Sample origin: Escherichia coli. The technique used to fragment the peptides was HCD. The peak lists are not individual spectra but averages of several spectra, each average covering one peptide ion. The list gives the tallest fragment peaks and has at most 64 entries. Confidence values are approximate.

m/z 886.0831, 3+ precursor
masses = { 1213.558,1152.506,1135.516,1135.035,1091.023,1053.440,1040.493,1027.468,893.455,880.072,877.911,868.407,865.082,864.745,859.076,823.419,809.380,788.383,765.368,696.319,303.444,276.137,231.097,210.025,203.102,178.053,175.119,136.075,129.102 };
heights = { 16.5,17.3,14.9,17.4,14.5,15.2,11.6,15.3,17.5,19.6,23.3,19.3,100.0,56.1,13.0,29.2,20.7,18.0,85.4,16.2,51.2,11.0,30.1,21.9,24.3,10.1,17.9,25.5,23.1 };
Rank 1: TESASKDNGYVLSTYM(ox)KPGYWSR (prob. 90%)
Modifications: oxidation on M16
Monoisotopic mass: 2655.2275 Da
Share of listed intensity explained: 66%
Stretches of unproven order: T1-E2, S3-S5, K6-Y10, S13-Y15, P18-S22
Fragment annotation:
  136.075 immonium Y
  175.119 y1
  203.102 a2
  231.097 b2
  276.137 internal M(ox)K
  696.319 y11++
  765.368 y6
  809.380 y21+++
  864.745 p-CH4SO+++
  865.082 p-CH4SO+++ isotope
  880.072 p-H2O+++
  893.455 y7
  1040.493 y8
  1053.440 b10
  1091.023 y18++
  1152.506 b11
  1213.558 y21++